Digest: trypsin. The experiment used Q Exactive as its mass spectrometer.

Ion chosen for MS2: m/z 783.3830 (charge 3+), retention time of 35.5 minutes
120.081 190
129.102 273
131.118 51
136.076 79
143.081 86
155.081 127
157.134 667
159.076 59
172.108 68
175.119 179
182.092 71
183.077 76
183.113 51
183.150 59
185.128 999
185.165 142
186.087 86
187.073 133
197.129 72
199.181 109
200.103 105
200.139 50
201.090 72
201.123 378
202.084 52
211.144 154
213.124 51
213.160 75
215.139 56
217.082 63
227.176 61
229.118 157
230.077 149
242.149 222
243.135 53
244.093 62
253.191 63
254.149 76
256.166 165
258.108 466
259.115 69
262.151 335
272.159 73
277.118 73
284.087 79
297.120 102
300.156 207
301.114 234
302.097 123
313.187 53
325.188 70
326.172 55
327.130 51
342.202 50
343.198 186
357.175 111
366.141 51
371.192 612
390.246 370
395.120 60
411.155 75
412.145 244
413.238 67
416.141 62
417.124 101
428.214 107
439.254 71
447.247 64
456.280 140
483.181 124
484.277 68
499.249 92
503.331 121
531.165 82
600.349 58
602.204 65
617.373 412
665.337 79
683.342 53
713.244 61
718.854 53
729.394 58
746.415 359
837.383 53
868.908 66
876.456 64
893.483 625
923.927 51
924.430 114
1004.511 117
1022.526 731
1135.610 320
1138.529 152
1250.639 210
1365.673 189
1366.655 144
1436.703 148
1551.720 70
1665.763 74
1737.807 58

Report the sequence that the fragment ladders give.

The precursor's neutral mass is 2347.127 Da, given m/z 783.3830 and charge 3+.

Series: y; read from: C-terminus; start: water plus a proton (19.018):
y1 175.119: +156.101 = R
y2 262.151: +87.032 = S
y3 390.246: +128.095 = K
y4 503.331: +113.085 = L/I
y5 617.373: +114.042 = N
y6 746.415: +129.042 = E
y7 893.483: +147.068 = F
y8 1022.526: +129.043 = E
y9 1135.610: +113.084 = L/I
y10 1250.639: +115.029 = D
y11 1365.673: +115.034 = D
y12 1436.703: +71.030 = A
y13 1551.720: +115.017 = D
y14 1665.763: +114.043 = N
MH+ - last y ion: 682.37 = an unassigned stretch

Take a proton (1.007) as the start and read the b series from the N-terminus:
b2 185.128: +184.121 = a gap that may be A + L/I (this step gives no order)
b3 256.166: +71.038 = A
b4 371.192: +115.026 = D
b5 484.277: +113.085 = L/I

Across the two ladders, b 484.277 to the complement of y 1665.763: 199.10 = a gap that may be A + Q (this step gives no order)

Sequence with mass gaps: <184.121>ADL<199.10>NDADDLEFENLKSR. L is written for L/I.

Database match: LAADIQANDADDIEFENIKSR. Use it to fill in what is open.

- LA: calculated 184.121, observed 184.121
- QA: calculated 199.096, observed 199.10
Its calculated mass is 2347.129 Da, and the precursor gives 2347.127.

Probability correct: 0.99
Peak assignments: 185.13 [b2], 1022.53 [y8], 157.13 [a2], 893.48 [y7], 371.19 [b4], 258.11 [int(AAD)], 617.37 [y5], 201.12 [int(DI-CO)], 390.25 [y3], 746.42 [y6], 262.15 [y2], 1135.61 [y9], 301.11 [int(AND)], 242.15 [int(IQ)], 1250.64 [y10], 300.16 [int(ADI)], 120.08 [immonium F], 1365.67 [y11], 343.20 [a4], 175.12 [y1], 256.17 [b3], 229.12 [int(DI)], 230.08 [int(ND)], 1436.70 [y12], 456.28 [a5], 187.07 [int(AD)], 302.10 [int(DAD)], 503.33 [y4], 1004.51 [y8-H2O], 924.43 [y16-NH3 2+], 357.18 [int(DIQ)], 428.21 [int(ADIQ)], 200.10 [int(QA)], 417.12 [int(DADD)], 186.09 [int(AN)], 143.08 [int(AA)], 1665.76 [y14], 277.12 [int(EF)], 1551.72 [y13], 172.11 [int(QA-CO)], 484.28 [b5], 868.91 [y15 2+], 447.25 [y7 2+], 876.46 [y7-NH3], 244.09 [int(EN)], 416.14 [int(NDAD)], 159.08 [int(AD-CO)], 600.35 [y5-NH3], 729.39 [y6-NH3], 215.14 [int(IE-CO)], 243.14 [int(IE)], 313.19 [int(IQA)], 718.85 [y12 2+], 683.34 [y11 2+], 202.08 [int(ND-CO)], 923.93 [y16-H2O 2+]